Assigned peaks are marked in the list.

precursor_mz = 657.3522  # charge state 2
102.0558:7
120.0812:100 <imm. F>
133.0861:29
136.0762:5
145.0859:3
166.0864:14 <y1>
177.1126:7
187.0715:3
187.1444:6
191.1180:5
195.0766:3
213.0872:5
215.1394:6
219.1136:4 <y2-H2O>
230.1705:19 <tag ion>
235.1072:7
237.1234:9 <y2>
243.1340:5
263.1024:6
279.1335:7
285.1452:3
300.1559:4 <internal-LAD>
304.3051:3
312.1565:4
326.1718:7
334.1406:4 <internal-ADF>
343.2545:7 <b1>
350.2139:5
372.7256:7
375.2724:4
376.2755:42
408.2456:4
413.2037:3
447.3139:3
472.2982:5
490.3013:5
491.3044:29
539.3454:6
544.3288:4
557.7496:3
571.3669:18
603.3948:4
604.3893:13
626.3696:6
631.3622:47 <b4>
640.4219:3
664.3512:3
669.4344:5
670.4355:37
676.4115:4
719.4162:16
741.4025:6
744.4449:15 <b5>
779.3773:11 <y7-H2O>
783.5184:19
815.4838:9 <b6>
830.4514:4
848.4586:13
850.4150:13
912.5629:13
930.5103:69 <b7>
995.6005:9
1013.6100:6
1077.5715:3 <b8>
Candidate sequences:
  [TMT6plex]-ISSNLADFAF (firm, 99%)
Chemical formula: C58[13C]4H93N12[15N]O18; Monoisotopic mass: 1312.6866 Da; Bond coverage: 7 of 9; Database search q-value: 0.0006; Specificity: one end was not made by the enzyme; Residues whose order the peaks leave open: S2-N4

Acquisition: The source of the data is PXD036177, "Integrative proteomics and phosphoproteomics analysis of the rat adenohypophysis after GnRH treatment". Taxonomy: Rattus norvegicus. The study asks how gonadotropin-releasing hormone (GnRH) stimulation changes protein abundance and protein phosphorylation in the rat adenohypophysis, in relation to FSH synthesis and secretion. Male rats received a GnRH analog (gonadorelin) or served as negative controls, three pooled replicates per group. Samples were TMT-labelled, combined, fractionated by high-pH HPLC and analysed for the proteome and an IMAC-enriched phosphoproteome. The proteins had been digested by trypsin. MS2 spectra: HCD, acquired on Q Exactive HF.